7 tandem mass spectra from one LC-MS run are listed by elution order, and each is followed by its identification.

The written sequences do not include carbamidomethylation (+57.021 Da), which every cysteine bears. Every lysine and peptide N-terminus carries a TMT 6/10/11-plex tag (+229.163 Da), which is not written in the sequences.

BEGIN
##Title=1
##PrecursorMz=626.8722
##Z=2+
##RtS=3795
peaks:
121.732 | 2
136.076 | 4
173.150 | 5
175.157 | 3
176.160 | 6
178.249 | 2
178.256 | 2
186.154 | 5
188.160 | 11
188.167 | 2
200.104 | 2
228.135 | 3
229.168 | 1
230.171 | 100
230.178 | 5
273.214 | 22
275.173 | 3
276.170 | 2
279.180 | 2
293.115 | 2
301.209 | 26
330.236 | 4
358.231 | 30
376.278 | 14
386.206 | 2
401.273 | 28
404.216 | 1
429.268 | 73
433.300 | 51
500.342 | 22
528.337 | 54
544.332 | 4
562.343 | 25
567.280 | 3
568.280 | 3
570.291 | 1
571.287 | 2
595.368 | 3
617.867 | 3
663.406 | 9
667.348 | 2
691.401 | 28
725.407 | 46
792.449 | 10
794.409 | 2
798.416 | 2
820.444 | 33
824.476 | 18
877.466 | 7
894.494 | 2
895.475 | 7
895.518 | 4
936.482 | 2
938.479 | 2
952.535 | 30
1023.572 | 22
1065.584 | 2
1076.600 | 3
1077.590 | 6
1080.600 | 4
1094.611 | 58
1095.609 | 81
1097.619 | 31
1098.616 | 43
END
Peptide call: AGAVYEGK
Match confidence: firm, 99%
Matched intensity: 66%
Bond coverage: 7 of 7
Peak assignments:
ion	m/z
y1+	376.278
y2+	433.300
y3+	562.343
y4+	725.407
y5+	824.476
y6+	895.518
y7+	952.535
b1+	301.209
b2+	358.231
b3+	429.268
b4+	528.337
b5+	691.401
b6+	820.444
b7+	877.466
y3-H2O+	544.332
a1+	273.214
a2+	330.236
a3+	401.273
a4+	500.342
a5+	663.406
a6+	792.449
precursor-H2O++	617.867
GAV internal	228.135
YE internal	293.115
imm. Y	136.076
cleaved tag	230.171

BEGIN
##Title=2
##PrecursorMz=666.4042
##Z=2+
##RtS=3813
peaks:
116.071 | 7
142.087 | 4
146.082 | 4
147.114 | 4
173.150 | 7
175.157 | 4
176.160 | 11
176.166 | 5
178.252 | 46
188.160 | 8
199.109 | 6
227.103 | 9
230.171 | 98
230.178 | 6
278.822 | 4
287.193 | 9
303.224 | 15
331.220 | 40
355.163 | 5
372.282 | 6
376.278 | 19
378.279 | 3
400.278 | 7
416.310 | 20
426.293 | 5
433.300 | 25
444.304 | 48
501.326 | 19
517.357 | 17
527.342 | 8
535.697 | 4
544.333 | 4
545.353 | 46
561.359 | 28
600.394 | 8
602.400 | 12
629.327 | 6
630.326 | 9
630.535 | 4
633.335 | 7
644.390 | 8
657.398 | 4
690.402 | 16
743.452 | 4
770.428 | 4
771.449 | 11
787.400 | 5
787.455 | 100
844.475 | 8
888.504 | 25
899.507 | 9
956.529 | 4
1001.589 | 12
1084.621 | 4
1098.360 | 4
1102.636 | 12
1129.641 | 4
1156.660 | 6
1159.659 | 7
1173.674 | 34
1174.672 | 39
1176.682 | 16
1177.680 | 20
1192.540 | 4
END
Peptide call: TLTPEQGK
Match confidence: firm, 99%
Matched intensity: 61%
Bond coverage: 7 of 7
Peak assignments:
ion	m/z
y1+	376.278
y2+	433.300
y3+	561.359
y4+	690.402
y5+	787.455
y6+	888.504
y7+	1001.589
b1+	331.220
b2+	444.304
b3+	545.353
b5+	771.449
b6+	899.507
b7+	956.529
y3-NH3+	544.333
y5-NH3+	770.428
b2-H2O+	426.293
b3-H2O+	527.342
a1+	303.224
a2+	416.310
a3+	517.357
a5+	743.452
precursor-H2O++	657.398
TP internal	199.109
PE internal	227.103
PEQ internal	355.163
cleaved tag	230.171

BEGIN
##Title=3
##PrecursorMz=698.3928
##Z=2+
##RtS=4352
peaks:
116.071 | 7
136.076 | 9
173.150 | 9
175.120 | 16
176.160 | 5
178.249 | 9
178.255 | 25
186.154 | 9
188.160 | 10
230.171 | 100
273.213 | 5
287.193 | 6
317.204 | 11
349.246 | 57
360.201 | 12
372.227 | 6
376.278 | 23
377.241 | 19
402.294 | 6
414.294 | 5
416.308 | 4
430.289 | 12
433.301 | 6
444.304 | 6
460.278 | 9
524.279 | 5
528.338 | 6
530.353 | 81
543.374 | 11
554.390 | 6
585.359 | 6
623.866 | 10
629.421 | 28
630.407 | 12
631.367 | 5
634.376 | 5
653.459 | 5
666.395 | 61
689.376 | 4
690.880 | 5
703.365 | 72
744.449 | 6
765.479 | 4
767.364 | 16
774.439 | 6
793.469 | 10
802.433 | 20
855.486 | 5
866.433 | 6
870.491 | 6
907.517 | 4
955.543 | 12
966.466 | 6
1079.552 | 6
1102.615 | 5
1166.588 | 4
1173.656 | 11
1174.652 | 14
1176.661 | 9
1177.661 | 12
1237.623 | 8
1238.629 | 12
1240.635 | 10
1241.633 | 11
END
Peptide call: FM[Oxidation]QDVPGK
Match confidence: firm, 99%
Matched intensity: 58%
Bond coverage: 7 of 7
Peak assignments:
ion	m/z
y1+	376.278
y2+	433.301
y3+	530.353
y4+	629.421
y5+	744.449
b1+	377.241
b2+	524.279
b4+	767.364
b5+	866.433
y6-NH3+	855.486
y7-CH4SO+	955.543
b2-CH4SO+	460.278
b4-CH4SO+	703.365
b5-CH4SO+	802.433
a1+	349.246
precursor-CH4SO++	666.395
cleaved tag	230.171

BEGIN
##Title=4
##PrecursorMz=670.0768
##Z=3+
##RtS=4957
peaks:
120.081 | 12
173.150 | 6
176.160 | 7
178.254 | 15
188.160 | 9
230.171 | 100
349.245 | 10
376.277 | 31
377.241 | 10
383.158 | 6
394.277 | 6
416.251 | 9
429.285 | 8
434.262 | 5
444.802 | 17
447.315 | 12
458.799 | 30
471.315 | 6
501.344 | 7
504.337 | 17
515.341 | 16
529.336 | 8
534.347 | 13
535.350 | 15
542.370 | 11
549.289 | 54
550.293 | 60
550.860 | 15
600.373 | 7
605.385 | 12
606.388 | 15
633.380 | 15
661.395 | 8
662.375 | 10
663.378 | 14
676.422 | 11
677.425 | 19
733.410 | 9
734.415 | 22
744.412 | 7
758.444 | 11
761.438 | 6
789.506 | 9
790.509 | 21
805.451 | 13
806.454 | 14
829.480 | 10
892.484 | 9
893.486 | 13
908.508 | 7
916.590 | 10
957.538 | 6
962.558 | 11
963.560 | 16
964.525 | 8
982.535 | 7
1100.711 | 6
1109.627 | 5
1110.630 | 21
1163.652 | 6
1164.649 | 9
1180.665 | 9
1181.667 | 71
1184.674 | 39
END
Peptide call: KISEIAFQEGAK
Match confidence: firm, 99%
Matched intensity: 29%
Bond coverage: 9 of 11
Peak assignments:
ion	m/z
y1+	376.277
y2+	447.315
y3+	504.337
y4+	633.380
y5+	761.438
y6+	908.508
b3++	394.277
b4+	916.590
b4++	458.799
b5++	515.341
b6+	1100.711
b6++	550.860
y5-NH3+	744.412
imm. F	120.081
cleaved tag	230.171
Apparently also in the isolation window: FGDIAASAK [z=2] - b2+ 434.262, y3+ 534.347, b3+ 549.289, y4+ 605.385, b4+ 662.375, y5+ 676.422, b5+ 733.410, y6+ 789.506

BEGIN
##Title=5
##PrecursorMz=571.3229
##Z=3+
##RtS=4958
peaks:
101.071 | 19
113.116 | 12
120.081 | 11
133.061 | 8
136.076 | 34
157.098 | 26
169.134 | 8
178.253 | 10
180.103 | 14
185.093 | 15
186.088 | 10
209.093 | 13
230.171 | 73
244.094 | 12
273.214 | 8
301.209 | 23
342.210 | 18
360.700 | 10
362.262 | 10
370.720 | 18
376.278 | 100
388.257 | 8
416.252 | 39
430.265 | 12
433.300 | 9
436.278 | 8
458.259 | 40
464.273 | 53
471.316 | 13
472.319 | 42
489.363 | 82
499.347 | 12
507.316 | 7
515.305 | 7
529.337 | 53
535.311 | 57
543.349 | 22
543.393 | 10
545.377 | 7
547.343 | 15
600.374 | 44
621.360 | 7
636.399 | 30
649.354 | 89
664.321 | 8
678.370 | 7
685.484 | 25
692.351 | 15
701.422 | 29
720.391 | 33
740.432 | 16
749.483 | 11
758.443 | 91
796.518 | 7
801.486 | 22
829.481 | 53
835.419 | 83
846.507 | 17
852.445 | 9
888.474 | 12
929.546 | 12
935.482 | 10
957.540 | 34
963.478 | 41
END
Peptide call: AYANADQLM[Oxidation]LK
Match confidence: firm, 99%
Matched intensity: 48%
Bond coverage: 10 of 10
Peak assignments:
ion	m/z
y1+	376.278
y2+	489.363
y3+	636.399
y4+	749.483
b1+	301.209
b2+	464.273
b3+	535.311
b4+	649.354
b5+	720.391
b6+	835.419
b7+	963.478
y4-CH4SO+	685.484
a1+	273.214
a2+	436.278
a3+	507.316
a4+	621.360
a7+	935.482
imm. Q	101.071
imm. Y	136.076
cleaved tag	230.171

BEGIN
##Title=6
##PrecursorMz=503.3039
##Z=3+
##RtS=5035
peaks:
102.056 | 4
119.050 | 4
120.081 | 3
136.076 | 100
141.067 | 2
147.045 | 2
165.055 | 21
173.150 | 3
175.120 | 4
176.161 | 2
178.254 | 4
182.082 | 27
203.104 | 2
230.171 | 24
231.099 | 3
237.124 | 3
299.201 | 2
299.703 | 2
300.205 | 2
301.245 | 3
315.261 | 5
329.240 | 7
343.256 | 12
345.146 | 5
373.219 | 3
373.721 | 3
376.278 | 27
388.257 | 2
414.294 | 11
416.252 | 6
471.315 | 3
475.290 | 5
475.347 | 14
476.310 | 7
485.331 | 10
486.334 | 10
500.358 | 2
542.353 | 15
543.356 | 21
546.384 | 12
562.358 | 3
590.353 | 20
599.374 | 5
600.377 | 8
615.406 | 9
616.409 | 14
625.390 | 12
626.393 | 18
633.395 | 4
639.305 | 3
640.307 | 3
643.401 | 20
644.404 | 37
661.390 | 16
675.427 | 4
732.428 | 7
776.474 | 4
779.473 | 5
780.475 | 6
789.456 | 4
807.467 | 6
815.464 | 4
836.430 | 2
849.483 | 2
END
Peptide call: VFNAATEAVK
Match confidence: firm, 99%
Matched intensity: 26%
Bond coverage: 9 of 9
Peak assignments:
ion	m/z
y1+	376.278
y2+	475.347
y3+	546.384
y4+	675.427
y5+	776.474
b1+	329.240
b2+	476.310
b3+	590.353
b4+	661.390
b5+	732.428
b6-H2O+	815.464
a1+	301.245
a3+	562.358
a4+	633.395
imm. E	102.056
imm. F	120.081
cleaved tag	230.171

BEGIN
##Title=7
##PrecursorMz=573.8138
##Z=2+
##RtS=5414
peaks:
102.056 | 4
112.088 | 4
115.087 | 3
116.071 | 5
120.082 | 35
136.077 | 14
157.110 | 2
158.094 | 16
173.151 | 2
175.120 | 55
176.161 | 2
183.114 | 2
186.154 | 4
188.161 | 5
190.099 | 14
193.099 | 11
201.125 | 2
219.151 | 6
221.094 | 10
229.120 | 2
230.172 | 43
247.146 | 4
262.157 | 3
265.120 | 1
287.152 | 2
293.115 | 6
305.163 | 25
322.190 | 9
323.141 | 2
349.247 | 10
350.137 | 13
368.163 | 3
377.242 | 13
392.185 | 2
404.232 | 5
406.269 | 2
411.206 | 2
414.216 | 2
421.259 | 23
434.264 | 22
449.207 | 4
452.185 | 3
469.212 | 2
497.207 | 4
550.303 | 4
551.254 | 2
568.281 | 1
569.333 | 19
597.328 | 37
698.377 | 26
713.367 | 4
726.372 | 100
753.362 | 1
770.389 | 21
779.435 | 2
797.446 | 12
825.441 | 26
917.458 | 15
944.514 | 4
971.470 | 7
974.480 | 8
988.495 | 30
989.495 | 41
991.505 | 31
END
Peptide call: FGYEVFR
Match confidence: firm, 99%
Matched intensity: 75%
Bond coverage: 6 of 6
Peak assignments:
ion	m/z
y1+	175.120
y2+	322.190
y3+	421.259
y4+	550.303
y5+	713.367
y6+	770.389
b1+	377.242
b2+	434.264
b3+	597.328
b4+	726.372
b5+	825.441
y1-H2O+	157.110
y1-NH3+	158.094
y2-NH3+	305.163
y3-NH3+	404.232
y6-NH3+	753.362
a1+	349.247
a2+	406.269
a3+	569.333
a4+	698.377
a5+	797.446
GY-CO internal	193.099
EV-CO internal	201.125
VF-CO internal	219.151
GY internal	221.094
EV internal	229.120
VF internal	247.146
YE-CO internal	265.120
YE internal	293.115
GYE internal	350.137
YEV internal	392.185
GYEV internal	449.207
imm. E	102.056
imm. R-NH3	112.088
imm. F	120.082
imm. Y	136.077
cleaved tag	230.172

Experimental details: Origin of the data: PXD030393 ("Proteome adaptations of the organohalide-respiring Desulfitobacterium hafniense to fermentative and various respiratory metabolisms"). The material is from Desulfitobacterium hafniense DCB-2. Sample conditions: strain: DCB-2; material: cells; extract: OFF-Gel peptide fraction; fraction: 06. The protease here was trypsin. Fragment spectra were generated by HCD and measured on Orbitrap Fusion Lumos.